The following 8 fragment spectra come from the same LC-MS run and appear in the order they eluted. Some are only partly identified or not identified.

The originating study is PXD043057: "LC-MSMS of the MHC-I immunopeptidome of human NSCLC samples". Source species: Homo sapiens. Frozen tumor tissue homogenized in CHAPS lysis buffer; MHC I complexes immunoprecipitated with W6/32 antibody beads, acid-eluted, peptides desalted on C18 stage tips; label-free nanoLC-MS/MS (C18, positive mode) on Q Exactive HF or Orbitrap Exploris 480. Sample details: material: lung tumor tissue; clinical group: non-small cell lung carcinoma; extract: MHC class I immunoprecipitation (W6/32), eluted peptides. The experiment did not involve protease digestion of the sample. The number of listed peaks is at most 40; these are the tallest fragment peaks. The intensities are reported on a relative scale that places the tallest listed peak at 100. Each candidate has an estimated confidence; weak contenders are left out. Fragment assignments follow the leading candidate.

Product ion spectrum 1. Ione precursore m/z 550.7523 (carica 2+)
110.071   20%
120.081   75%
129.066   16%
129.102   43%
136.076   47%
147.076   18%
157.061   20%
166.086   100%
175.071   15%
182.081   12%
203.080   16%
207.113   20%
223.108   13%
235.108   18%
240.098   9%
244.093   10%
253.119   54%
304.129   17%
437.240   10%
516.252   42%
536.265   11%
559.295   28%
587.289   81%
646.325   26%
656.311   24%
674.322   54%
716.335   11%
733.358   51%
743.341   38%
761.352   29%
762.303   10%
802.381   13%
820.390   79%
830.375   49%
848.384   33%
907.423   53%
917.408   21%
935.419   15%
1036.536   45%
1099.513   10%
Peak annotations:
- y1 +F, 166.086
- y2 +S, 253.119
- b5, 516.252
- b6 +A, 587.289
- b7 +S, 674.322
- b8 +S, 761.352
- b9 +S, 848.384
- b10 +S, 935.419
- y2-H2O, 235.108
- b7-H2O, 656.311
- b8-H2O, 743.341
- b9-H2O, 830.375
- b10-H2O, 917.408
- a6, 559.295
- a7, 646.325
- a8, 733.358
- a9, 820.390
- a10, 907.423
- internal GA, 129.066
- internal SS-CO, 147.076
- internal SS-H2O, 157.061
- internal SS, 175.071
- Imm-F, 120.081
Possible sequences:
1. RQSSGASSSSF: 99%

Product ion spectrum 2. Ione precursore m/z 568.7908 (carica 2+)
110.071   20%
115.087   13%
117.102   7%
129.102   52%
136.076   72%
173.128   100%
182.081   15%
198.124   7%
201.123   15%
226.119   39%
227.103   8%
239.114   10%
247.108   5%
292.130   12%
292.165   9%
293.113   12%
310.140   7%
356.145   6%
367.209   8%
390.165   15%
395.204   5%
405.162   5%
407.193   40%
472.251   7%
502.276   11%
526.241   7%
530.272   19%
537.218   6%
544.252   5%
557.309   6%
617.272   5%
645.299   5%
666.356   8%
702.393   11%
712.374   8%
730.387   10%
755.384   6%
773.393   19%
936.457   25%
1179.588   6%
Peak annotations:
- y1 +Y, 182.081
- y2 +Q, 310.140
- y3 +P, 407.193
- y4 +H, 544.252
- y5 +T, 645.299
- y6 +K, 773.393
- y7 +Y, 936.457
- b2 +SL, 201.123
- b6, 730.387
- y2-H2O, 292.130
- y2-NH3, 293.113
- y3-NH3, 390.165
- y4-H2O, 526.241
- y6-H2O, 755.384
- b6-H2O, 712.374
- a2, 173.128
- a6, 702.393
- internal PQ-CO, 198.124
- internal PQ, 226.119
- internal TH, 239.114
- internal YK, 292.165
- internal KTH, 367.209
- internal YKTH, 530.272
- Imm-H, 110.071
- Imm-Y, 136.076
Possible sequences:
1. SLYKTHPQY: 99%

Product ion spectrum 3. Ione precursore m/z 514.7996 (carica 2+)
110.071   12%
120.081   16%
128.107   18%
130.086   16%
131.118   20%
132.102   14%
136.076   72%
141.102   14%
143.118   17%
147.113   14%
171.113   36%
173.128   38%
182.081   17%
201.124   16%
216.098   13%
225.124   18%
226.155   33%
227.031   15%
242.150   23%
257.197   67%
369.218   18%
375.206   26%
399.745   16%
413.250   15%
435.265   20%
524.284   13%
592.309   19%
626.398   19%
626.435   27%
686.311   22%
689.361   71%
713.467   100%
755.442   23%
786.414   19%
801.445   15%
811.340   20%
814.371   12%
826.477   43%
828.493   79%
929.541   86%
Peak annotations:
- y3 +PKM, 375.206
- b2 +IQ, 242.150
- b2-NH3, 225.124
Possible sequences:
1. IQVNKAPKM: 90%

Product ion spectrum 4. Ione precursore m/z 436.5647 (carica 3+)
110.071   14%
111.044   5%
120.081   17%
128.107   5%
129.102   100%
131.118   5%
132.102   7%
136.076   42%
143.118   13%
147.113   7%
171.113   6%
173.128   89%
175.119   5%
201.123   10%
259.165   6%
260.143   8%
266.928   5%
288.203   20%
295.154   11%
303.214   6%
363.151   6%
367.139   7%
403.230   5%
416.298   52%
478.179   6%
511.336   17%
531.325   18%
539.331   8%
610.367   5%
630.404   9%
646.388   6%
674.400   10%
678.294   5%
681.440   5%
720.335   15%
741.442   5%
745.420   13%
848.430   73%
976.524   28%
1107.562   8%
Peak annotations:
- y1 +K, 147.113
- y2 +R, 303.214
- y3 +I, 416.298
- y4 +D, 531.325
- y6 +DV, 745.420
- y7 +C, 848.430
- y8 +K, 976.524
- y9 +M, 1107.562
- b2 +SI, 201.123
- b6, 678.294
- y1-H2O, 129.102
- a2, 173.128
- internal MK, 260.143
- internal MKC, 363.151
- internal MKCD, 478.179
Possible sequences:
1. SIMKCDVDIRK: 99%

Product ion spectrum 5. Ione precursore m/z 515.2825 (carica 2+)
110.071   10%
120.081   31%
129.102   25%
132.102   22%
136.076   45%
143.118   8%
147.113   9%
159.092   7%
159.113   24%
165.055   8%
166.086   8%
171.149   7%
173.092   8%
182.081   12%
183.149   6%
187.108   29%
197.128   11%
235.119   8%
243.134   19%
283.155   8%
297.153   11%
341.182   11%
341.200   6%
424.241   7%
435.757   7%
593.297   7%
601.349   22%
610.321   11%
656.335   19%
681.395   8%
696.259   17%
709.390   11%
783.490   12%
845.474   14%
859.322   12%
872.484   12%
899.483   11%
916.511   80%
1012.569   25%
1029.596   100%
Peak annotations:
- y1 +L, 132.102
- b6, 656.335
- y2-H2O, 243.134
Possible sequences:
1. KQQEAALEL: 70%

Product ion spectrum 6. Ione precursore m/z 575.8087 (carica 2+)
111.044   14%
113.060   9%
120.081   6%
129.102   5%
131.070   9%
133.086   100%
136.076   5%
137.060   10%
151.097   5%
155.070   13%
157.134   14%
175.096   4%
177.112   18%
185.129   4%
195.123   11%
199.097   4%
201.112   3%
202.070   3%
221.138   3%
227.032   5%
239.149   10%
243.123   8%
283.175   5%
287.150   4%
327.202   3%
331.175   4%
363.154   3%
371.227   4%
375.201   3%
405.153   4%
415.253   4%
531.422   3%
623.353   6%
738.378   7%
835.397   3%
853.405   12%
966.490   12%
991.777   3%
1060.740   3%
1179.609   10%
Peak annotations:
- y5, 623.353
- y6 +D, 738.378
- y7 +D, 853.405
- y8 +L, 966.490
- b2 +AL, 185.129
- y7-H2O, 835.397
- a2, 157.134
- Imm-Y, 136.076
Possible sequences:
1. ALLDDSVRVY: 90%

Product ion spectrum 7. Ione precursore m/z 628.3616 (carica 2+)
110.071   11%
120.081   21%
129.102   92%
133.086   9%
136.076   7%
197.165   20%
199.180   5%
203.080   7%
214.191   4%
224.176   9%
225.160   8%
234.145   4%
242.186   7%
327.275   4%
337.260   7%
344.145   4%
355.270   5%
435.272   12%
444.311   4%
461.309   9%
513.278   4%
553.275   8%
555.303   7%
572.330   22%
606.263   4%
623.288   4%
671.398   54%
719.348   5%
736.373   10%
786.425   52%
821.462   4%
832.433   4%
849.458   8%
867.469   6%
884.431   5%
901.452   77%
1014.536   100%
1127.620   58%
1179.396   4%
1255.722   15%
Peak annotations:
- y3 +RLF, 435.272
- y4 +H, 572.330
- y5 +V, 671.398
- y6 +D, 786.425
- y7 +D, 901.452
- y8 +I, 1014.536
- y9 +L, 1127.620
- b2 +KL, 242.186
- b3 +I, 355.270
- y4-NH3, 555.303
- y7-NH3, 884.431
- b2-H2O, 224.176
- b2-NH3, 225.160
- b3-H2O, 337.260
- a2, 214.191
- a3, 327.275
- precursor, 1255.722
- internal IDD, 344.145
- Imm-H, 110.071
- Imm-F, 120.081
Possible sequences:
1. KLIDDVHRLF: 99%

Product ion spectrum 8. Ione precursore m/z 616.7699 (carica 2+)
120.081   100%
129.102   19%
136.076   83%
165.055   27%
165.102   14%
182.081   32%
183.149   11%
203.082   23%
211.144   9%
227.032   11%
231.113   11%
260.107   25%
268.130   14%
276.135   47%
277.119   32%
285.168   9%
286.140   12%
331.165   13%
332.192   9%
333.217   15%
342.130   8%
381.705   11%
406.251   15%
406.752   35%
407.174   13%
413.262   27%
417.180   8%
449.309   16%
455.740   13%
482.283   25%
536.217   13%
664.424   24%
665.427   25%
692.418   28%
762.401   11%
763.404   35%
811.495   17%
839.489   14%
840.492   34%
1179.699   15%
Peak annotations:
- y1 +Y, 182.081
- b2 +MQ, 260.107
- b3 +F, 407.174
- b4 +E, 536.217
- internal PST-H2O, 268.130
- internal PST, 286.140
- internal PSTM, 417.180
- Imm-F, 120.081
- Imm-Y, 136.076
Possible sequences:
1. MQFEPSTMVY: 90%